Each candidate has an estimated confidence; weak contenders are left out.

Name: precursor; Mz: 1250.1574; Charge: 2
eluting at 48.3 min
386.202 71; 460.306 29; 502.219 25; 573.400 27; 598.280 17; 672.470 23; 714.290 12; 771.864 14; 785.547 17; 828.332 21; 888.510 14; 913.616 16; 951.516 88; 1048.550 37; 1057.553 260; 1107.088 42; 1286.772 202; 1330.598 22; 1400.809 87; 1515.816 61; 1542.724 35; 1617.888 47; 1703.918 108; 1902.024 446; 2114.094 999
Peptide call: TGQVPDPTSTDNPEFQIVLSIIK - 0.99
Modified residues: none | Mass error: +3.9 ppm | Intensity explained: 93%
Peak identities:
- 460.31: y4
- 573.40: y5 +L
- 672.47: y6 +V
- 785.55: y7 +I
- 913.62: y8 +Q
- 1286.77: y11 +PEF
- 1400.81: y12 +N
- 1515.82: y13 +D
- 1703.92: y15 +ST
- 1902.02: y17 +PT
- 951.52: y17++
- 2114.09: y19 +PD
- 1057.55: y19++
- 1107.09: y20++ +V
- 386.20: b4
- 598.28: b6 +PD
- 1048.55: y19-H2O++

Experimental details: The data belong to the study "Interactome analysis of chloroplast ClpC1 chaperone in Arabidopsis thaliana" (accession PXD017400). The sample was prepared from Arabidopsis thaliana. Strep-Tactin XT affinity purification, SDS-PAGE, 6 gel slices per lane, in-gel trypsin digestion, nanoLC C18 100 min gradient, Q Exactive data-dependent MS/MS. Peptides were produced with trypsin as the protease. The instrument was Q Exactive.